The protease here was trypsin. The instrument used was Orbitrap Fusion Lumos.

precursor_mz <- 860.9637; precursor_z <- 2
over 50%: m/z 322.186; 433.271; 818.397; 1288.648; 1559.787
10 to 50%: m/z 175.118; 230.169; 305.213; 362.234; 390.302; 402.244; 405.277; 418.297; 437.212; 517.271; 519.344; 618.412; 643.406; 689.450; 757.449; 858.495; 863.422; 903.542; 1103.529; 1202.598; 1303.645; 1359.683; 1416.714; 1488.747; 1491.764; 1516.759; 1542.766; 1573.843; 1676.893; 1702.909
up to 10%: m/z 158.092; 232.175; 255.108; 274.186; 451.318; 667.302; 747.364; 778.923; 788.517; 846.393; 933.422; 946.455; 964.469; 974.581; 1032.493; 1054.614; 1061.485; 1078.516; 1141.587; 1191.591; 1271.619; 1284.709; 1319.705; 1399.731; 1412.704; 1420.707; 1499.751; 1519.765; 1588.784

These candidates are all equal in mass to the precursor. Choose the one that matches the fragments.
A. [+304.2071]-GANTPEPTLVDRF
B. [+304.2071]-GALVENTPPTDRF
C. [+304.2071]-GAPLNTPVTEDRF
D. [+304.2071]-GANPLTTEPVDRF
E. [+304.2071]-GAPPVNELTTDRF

C, i.e. [+304.2071]-GAPLNTPVTEDRF.

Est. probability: 99%
Peak assignments: whole tag at 305.21; y2 at 322.19; b1 at 362.23; a2 at 405.28; b2 at 433.27; y3 at 437.21; b4 at 643.41; y5 at 667.30; b5 at 757.45; y7-NH3 at 846.39; b6 at 858.50; y7 at 863.42; y8-H2O at 946.46; y8 at 964.47; b8 at 1054.61; y9-NH3 at 1061.49; y9 at 1078.52; y10 at 1191.59; y11-NH3 at 1271.62; b10 at 1284.71; y11 at 1288.65; y12 at 1359.68; b11 at 1399.73